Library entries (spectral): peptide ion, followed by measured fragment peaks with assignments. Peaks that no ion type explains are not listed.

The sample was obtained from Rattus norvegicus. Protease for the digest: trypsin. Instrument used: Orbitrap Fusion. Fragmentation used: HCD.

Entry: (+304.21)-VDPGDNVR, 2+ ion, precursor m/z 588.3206
158.092 | 0.02 "y1-NH3"
175.119 | 0.13 "y1"
186.124 | 0.02 "int(NV-CO)"
214.119 | 0.01 "int(NV)"
257.161 | 0.01 "y2-NH3"
270.108 | 0.03 "int(DPG)"
274.187 | 0.03 "y2"
305.214 | 0.03 "intact tag"
371.204 | 0.03 "y3-NH3"
376.288 | 0.03 "a1"
384.151 | 0.04 "int(PGDN)"
385.135 | 0.01 "int(DPGD)"
388.230 | 0.23 "y3"
404.283 | 0.06 "b1"
483.220 | 0.05 "int(PGDNV)"
486.231 | 0.01 "y4-NH3"
519.310 | 0.29 "b2"
639.321 | 0.02 "y6-H2O"
640.305 | 0.06 "y6-NH3"
657.331 | 1.00 "y6"
673.383 | 0.01 "b4"
788.411 | 0.04 "b5"
902.454 | 0.02 "b6"
Confidence in the match: very high, 99%

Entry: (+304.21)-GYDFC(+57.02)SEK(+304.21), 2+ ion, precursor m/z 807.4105
305.215 | 0.67 "intact tag"
334.241 | 0.07 "a1"
362.236 | 0.37 "b1"
451.320 | 0.92 "y1"
497.304 | 0.16 "a2"
525.299 | 0.22 "b2"
562.352 | 0.06 "y2-H2O"
580.363 | 0.22 "y2"
640.326 | 1.00 "b3"
667.395 | 0.31 "y3"
759.400 | 0.12 "a4"
787.395 | 0.24 "b4"
798.405 | 0.06 "parent-H2O++"
827.425 | 0.25 "y4"
919.430 | 0.14 "a5"
947.425 | 0.27 "b5"
974.493 | 0.32 "y5"
1006.463 | 0.06 "a6"
1034.457 | 0.09 "b6"
1089.520 | 0.15 "y6"
1135.505 | 0.10 "a7"
1163.499 | 0.16 "b7"
Confidence in the match: very high, 99%

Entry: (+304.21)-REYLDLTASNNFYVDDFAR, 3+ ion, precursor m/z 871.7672
120.081 | 0.29 "imm(F)"
136.076 | 0.27 "imm(Y)"
158.092 | 0.10 "y1-NH3"
175.119 | 0.59 "y1"
229.129 | 0.09 "y2-NH3"
305.214 | 0.55 "intact tag"
377.214 | 0.10 "b3++"
393.224 | 0.64 "y3"
491.269 | 1.00 "b5++"
508.251 | 0.67 "y4"
547.812 | 0.13 "b6++"
573.331 | 0.10 "b2-NH3"
589.330 | 0.17 "b7-H2O++"
598.335 | 0.18 "b7++"
598.836 | 0.21 "b7++ M+1"
623.277 | 0.19 "y5"
624.848 | 0.08 "b8-H2O++"
633.853 | 0.21 "b8++"
668.364 | 0.11 "b9-H2O++"
677.370 | 0.09 "b9++"
722.346 | 0.23 "y6"
734.391 | 0.12 "b10++"
791.411 | 0.17 "b11++"
791.913 | 0.21 "b11++ M+1"
864.944 | 0.11 "b12++"
885.409 | 0.33 "y7"
964.503 | 0.12 "b5-NH3"
981.530 | 0.17 "b5"
1032.477 | 0.21 "y8"
1146.519 | 0.08 "y9"
1195.661 | 0.08 "b7"
1347.600 | 0.09 "y11"
Confidence in the match: very high, 99%

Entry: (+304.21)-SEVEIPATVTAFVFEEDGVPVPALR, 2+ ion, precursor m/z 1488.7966
169.097 | 0.03 "int(PA)"
175.119 | 0.08 "y1"
197.128 | 0.04 "int(VP)"
254.149 | 0.02 "int(GVP)"
271.176 | 0.03 "y2-NH3"
305.215 | 0.06 "intact tag"
364.251 | 0.03 "a1"
392.246 | 0.13 "b1"
439.266 | 0.08 "y4-NH3"
456.293 | 0.11 "y4"
493.294 | 0.06 "a2"
503.278 | 0.02 "b2-H2O"
521.189 | 0.03 "int(FEED)"
521.289 | 0.27 "b2"
592.362 | 0.06 "a3"
620.356 | 0.23 "b3"
652.413 | 0.10 "y6"
721.405 | 0.11 "a4"
749.399 | 1.00 "b4"
751.482 | 0.03 "y7"
808.503 | 0.44 "y8"
834.487 | 0.09 "a5"
862.483 | 0.41 "b5"
923.529 | 0.03 "y9"
1052.567 | 0.03 "y10"
1328.681 | 0.04 "y12"
Confidence in the match: very high, 99%

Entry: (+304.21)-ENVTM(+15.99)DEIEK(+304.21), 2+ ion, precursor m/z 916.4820
305.214 | 0.42 "intact tag"
406.262 | 0.13 "a1"
434.257 | 0.48 "b1"
451.320 | 0.69 "y1"
520.305 | 0.38 "a2"
548.299 | 0.43 "b2"
562.351 | 0.06 "y2-H2O"
580.362 | 0.41 "y2"
619.373 | 0.35 "a3"
647.368 | 0.40 "b3"
693.446 | 0.21 "y3"
720.422 | 0.10 "a4"
730.405 | 0.06 "b4-H2O"
748.415 | 0.23 "b4"
804.476 | 0.07 "y4-H2O"
822.488 | 0.22 "y4"
831.453 | 0.09 "b5-CH4SO"
884.484 | 1.00 "parent-CH4SO++"
907.974 | 0.05 "parent-NH3++"
937.515 | 0.14 "y5"
946.479 | 0.22 "b6-CH4SO"
1010.475 | 0.09 "b6"
1020.553 | 0.14 "y6-CH4SO"
1075.521 | 0.22 "b7-CH4SO"
1121.600 | 0.26 "y7-CH4SO"
1139.520 | 0.09 "b7"
1188.606 | 0.11 "b8-CH4SO"
1220.666 | 0.05 "y8-CH4SO"
1252.604 | 0.05 "b8"
1317.648 | 0.12 "b9-CH4SO"
1334.712 | 0.05 "y9-CH4SO"
Confidence in the match: very high, 99%

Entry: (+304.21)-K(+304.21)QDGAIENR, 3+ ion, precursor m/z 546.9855
158.092 | 0.10 "y1-NH3"
175.119 | 0.42 "y1"
244.093 | 0.04 "int(QD)"
272.135 | 0.23 "y2-NH3"
289.162 | 0.74 "y2"
305.214 | 0.15 "intact tag"
369.262 | 0.08 "b1++"
418.205 | 0.06 "y3"
490.805 | 0.15 "b3++"
519.315 | 0.11 "b4++"
531.288 | 0.04 "y4"
554.834 | 0.28 "b5++"
611.376 | 0.07 "b6++"
642.320 | 0.05 "y6-NH3"
659.347 | 1.00 "y6"
675.897 | 0.07 "b7++"
774.374 | 0.07 "y7"
902.432 | 0.08 "y8"
Confidence in the match: very high, 99%